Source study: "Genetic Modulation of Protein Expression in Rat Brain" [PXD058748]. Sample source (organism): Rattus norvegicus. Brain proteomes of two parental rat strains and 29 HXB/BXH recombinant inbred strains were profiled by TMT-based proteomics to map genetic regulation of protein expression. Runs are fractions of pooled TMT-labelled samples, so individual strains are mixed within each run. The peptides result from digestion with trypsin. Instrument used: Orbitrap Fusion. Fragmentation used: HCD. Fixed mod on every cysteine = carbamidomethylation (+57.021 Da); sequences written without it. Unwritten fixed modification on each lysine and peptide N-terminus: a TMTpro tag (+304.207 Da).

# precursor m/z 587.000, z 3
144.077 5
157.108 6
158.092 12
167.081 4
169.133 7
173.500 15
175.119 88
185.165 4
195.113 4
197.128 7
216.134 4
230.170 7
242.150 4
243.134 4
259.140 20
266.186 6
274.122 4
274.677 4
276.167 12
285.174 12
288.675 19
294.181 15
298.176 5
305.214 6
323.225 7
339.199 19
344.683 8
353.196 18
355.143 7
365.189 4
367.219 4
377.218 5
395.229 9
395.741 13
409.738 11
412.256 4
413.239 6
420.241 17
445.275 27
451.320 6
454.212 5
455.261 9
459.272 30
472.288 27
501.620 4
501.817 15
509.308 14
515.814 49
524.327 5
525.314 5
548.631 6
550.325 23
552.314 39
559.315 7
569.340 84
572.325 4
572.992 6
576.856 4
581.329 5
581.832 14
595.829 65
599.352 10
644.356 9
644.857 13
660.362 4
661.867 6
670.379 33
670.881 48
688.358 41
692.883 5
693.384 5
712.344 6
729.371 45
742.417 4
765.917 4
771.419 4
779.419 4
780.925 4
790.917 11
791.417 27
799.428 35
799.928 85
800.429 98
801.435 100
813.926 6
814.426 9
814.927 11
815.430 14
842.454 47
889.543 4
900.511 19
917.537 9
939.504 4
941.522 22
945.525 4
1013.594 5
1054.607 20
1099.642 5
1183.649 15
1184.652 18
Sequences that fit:
1. DRELVICPPVTR (confidence 99%)
Calculated mass: 1757.9783 Da; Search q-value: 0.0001; Protein's organism: Rattus norvegicus
Explained peaks: 175.12 y1, 276.17 y2, 472.29 y4, 569.34 y5, 285.17 y5²⁺, 729.37 y6, 365.19 y6²⁺, 842.45 y7, 941.52 y8, 1054.61 y9, 1183.65 y10, 670.38 y11²⁺, 420.24 b1, 288.68 b2²⁺, 353.20 b3²⁺, 409.74 b4²⁺, 917.54 b5, 459.27 b5²⁺, 515.81 b6²⁺, 595.83 b7²⁺, 644.36 b8²⁺, 692.88 b9²⁺, 742.42 b10²⁺, 157.11 y1-H2O, 158.09 y1-NH3, 259.14 y2-NH3, 455.26 y4-NH3, 552.31 y5-NH3, 712.34 y6-NH3, 661.87 y11-NH3²⁺, 559.32 b2-NH3, 688.36 b3-NH3, 344.68 b3-NH3²⁺, 801.44 b4-NH3, 900.51 b5-NH3, 1013.59 b6-NH3, 889.54 a5, 581.33 parent-NH3³⁺, 169.13 PV-CO internal, 195.11 PP internal, 197.13 PV internal, 243.13 EL internal, 274.12 IC internal, 294.18 PPV internal, 298.18 PVT internal, 355.14 CPP internal, 395.23 PPVT internal, 454.21 CPPV internal, 305.21 whole tag, 644.86 b8²⁺ isotope, 670.88 y11²⁺ isotope, 693.38 b9²⁺ isotope, 1184.65 y10 isotope